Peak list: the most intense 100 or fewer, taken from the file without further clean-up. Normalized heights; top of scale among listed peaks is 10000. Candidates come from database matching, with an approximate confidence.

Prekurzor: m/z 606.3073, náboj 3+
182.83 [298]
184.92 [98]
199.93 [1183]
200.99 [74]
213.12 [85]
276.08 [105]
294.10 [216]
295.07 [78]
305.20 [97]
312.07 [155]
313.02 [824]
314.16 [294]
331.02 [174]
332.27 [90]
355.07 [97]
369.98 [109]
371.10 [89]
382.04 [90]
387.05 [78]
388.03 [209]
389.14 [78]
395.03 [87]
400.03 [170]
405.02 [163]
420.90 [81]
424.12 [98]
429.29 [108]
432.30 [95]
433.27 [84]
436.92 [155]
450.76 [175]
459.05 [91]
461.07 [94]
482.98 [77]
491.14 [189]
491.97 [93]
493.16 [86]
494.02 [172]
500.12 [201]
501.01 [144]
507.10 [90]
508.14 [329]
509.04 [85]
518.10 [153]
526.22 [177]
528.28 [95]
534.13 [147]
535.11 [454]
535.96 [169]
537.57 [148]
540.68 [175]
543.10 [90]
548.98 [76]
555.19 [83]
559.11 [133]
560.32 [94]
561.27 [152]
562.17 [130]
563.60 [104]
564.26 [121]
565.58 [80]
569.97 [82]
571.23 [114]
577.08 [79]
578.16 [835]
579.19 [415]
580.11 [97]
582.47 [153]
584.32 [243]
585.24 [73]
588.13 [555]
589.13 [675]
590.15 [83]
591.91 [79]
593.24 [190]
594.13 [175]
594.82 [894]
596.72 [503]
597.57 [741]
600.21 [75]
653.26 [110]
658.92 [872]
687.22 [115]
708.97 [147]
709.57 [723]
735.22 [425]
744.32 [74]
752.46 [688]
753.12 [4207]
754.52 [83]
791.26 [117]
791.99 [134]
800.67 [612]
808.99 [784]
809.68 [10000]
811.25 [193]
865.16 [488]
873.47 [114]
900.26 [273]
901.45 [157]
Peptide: AQLSTIESDEVTPDRR, 99%
PTMs: none | Chemical formula: C74H125N23O30 | Calculated mass: 1815.8963 Da | Share of listed intensity explained: 51% | Cleavages seen: 4 of 15 | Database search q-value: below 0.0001 | Taxon: Escherichia coli | Precursor neutral mass: 1815.900 Da | Order taken from the database: A1-Q2, I6-R16
Assigned peaks: 199.93: b2, 313.02: b3, 578.16: b11-H2O++, 658.92: y11++, 709.57: y12++, 753.12: y13++, 809.68: y14++

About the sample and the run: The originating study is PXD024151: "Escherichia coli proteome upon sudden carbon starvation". The biological material was derived from Escherichia coli. Experimental condition: material: cells. Peptides were generated by digestion with trypsin. Instrument used: LTQ Orbitrap Elite. Fragmentation used: CID. Fragment m/z values are accurate only to about 0.5.